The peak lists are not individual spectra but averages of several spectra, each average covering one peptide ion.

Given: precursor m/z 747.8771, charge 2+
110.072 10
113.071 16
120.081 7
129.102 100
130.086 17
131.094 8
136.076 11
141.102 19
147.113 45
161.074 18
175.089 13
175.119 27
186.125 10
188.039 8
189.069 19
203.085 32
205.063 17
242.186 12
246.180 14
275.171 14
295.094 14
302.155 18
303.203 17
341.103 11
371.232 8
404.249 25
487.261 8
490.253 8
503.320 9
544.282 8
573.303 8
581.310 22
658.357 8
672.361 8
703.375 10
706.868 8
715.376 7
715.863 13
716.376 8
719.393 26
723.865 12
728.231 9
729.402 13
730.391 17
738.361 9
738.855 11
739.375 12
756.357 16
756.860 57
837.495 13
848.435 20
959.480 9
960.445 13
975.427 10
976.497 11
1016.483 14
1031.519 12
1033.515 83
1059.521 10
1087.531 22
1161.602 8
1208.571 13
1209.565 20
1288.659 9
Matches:
1) G(ox)MLK(ox)GQESEVTGVK [0.99]
Molecular formula: C61H107N17O24S
Calculated monoisotopic mass: 1493.7396 Da
Matched intensity: 37%
Cleavages seen: 10 of 13
Protein: Elongation factor G (fusA, P0A6M8)
Protein positions: 640-653
Taxon: Escherichia coli
Residues the ladder does not order: G1-M2, L3-K4, S8-E9
Fragment ions: y1 147.113, y2 246.180, y3 303.203, y4 404.249, y5 503.320, y7 719.393, y8 848.435, y9 976.497, y10 1033.515, b2 205.063, y1-18 129.102, y1-17 130.086, y10-17 1016.483

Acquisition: Material from Escherichia coli was analysed. For these spectra the fragmentation method was HCD.